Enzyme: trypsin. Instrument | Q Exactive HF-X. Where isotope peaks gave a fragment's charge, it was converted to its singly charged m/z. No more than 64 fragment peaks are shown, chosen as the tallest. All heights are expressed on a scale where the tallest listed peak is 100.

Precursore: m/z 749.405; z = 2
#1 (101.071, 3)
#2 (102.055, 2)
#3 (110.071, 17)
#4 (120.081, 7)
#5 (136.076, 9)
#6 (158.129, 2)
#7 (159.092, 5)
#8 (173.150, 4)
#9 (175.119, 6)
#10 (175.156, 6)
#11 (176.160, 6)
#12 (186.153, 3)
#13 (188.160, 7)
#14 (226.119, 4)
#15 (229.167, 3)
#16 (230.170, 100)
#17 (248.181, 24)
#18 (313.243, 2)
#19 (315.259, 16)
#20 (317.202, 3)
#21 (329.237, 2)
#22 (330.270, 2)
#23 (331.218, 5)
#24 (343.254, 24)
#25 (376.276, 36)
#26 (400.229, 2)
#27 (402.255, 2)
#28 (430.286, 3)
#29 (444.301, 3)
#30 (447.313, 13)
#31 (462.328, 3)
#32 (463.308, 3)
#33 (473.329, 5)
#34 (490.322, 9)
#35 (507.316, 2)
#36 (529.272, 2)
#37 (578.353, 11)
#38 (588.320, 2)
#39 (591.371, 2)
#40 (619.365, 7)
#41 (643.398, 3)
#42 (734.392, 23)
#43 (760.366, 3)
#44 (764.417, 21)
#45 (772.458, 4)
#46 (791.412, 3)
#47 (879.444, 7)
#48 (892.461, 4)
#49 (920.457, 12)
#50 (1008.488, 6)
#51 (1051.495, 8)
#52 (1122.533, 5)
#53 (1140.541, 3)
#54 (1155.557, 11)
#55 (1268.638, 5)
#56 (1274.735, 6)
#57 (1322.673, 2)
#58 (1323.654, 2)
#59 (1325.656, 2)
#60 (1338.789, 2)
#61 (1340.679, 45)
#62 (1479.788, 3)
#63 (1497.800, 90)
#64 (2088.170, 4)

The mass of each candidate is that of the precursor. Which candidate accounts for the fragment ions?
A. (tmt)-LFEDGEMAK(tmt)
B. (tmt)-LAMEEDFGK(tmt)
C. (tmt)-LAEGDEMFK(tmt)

Answer: A

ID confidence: 0.99
Peak labels: [(376.276, "y1"), (447.313, "y2"), (578.353, "y3"), (764.417, "y5"), (879.444, "y6"), (1008.488, "y7"), (1155.557, "y8"), (343.254, "b1"), (490.322, "b2"), (619.365, "b3"), (734.392, "b4"), (791.412, "b5"), (920.457, "b6"), (1051.495, "b7"), (1122.533, "b8"), (430.286, "y2-NH3"), (315.259, "a1"), (462.328, "a2"), (591.371, "a3"), (892.461, "a6"), (1497.800, "p"), (102.055, "Imm-E"), (120.081, "Imm-F"), (230.170, "cleaved tag")]